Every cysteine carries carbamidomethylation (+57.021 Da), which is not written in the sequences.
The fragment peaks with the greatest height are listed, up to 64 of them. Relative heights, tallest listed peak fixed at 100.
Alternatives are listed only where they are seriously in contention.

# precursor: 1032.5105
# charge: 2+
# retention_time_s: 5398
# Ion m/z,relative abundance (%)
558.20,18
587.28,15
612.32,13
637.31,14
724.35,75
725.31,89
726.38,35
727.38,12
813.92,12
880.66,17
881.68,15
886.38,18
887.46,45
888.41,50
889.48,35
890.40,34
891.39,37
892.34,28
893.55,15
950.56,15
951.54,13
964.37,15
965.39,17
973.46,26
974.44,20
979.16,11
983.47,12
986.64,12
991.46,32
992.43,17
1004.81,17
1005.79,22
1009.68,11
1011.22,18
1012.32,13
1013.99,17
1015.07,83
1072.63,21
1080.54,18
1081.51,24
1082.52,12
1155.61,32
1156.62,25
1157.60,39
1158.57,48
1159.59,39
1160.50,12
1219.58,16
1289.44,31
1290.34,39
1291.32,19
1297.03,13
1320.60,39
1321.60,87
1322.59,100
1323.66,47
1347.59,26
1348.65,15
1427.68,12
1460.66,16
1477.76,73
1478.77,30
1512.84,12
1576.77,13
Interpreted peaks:
ion	m/z
y4	558.20
y8	886.38
y9 +S	973.46
y10 +V	1072.63
y11 +F	1219.58
y12 +A	1290.34
y13 +G	1347.59
y14 +I	1460.66
b6-NH3	587.28
y12 13C	1291.32
y13 13C	1348.65
Sequence: DFVNGAIGAFVSGATVYGYR 90%
Modifications: none; Elemental formula: C95H138N24O28; Monoisotopic mass: 2063.0112 Da; Order taken from the database: D1-A6, G13-V16, Y17-R20

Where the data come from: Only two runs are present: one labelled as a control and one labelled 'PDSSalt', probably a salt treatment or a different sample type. The protease here was trypsin. Fragmentation | CID. Expect fragment mass errors of up to 0.5 m/z.